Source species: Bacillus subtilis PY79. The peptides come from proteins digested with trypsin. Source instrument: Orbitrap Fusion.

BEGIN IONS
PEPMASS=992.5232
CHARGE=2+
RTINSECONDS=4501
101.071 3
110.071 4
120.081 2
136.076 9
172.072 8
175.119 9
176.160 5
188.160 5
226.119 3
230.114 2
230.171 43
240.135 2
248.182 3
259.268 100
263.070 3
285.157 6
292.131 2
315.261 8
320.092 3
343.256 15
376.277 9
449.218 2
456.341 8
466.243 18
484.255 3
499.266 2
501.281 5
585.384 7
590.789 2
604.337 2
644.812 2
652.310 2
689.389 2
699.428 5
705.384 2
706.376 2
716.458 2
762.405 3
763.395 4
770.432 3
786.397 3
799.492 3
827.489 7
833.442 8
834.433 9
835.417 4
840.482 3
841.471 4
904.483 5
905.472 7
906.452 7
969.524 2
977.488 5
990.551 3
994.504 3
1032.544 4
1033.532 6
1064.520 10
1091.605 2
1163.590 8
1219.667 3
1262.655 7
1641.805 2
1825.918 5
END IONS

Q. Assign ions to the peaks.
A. 175.119 -> y1; 466.243 -> y3; 652.310 -> y5; 994.504 -> y8; 1641.805 -> y13; 343.256 -> b1; 456.341 -> b2; 585.384 -> b3; 699.428 -> b4; 827.489 -> b5; 990.551 -> b6; 1091.605 -> b7; 1219.667 -> b8; 449.218 -> y3-NH3; 315.261 -> a1; 799.492 -> a5; 101.071 -> imm Q; 136.076 -> imm Y; 230.171 -> intact tag

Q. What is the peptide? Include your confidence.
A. [TMT6plex]-LLENQYTQIADYQR (0.99)

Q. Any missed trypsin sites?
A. Count: 0.